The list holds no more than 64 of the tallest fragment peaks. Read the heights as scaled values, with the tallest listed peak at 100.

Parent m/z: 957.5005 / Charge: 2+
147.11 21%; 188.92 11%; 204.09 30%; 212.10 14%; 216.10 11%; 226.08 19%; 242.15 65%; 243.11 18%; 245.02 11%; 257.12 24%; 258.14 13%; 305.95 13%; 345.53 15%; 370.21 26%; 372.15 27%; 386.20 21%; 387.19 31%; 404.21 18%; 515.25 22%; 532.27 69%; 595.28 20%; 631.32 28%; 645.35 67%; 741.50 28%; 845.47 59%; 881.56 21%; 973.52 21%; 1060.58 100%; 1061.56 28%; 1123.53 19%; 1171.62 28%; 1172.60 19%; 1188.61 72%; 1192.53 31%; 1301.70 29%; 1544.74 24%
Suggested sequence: LQQNELQSQSLLQQEK [0.99]
Chemical formula: C80H136N24O30; Calculated mass: 1912.9854 Da; Bond coverage: 11 of 15; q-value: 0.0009; Neutral mass: 1912.986 Da
Explained peaks: 147.11 -> y1 | 216.10 -> int QS | 242.15 -> b2 | 257.12 -> int QQ | 258.14 -> y2-H2O | 370.21 -> b3 | 372.15 -> int QNE | 386.20 -> y3-H2O | 387.19 -> y3-NH3 | 404.21 -> y3 | 515.25 -> y4-NH3 | 532.27 -> y4 | 595.28 -> b5-H2O | 645.35 -> y5 | 845.47 -> y7 | 973.52 -> y8 | 1060.58 -> y9 | 1171.62 -> y10-NH3 | 1188.61 -> y10 | 1301.70 -> y11

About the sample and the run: Origin (species): Rattus norvegicus. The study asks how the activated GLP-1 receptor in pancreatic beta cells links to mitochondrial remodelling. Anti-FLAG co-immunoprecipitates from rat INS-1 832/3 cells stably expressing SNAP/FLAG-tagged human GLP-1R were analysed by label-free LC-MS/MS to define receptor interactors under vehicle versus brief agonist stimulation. Enzymatic digestion was performed using trypsin. The measurements used Q Exactive as the mass spectrometer and HCD for fragmentation.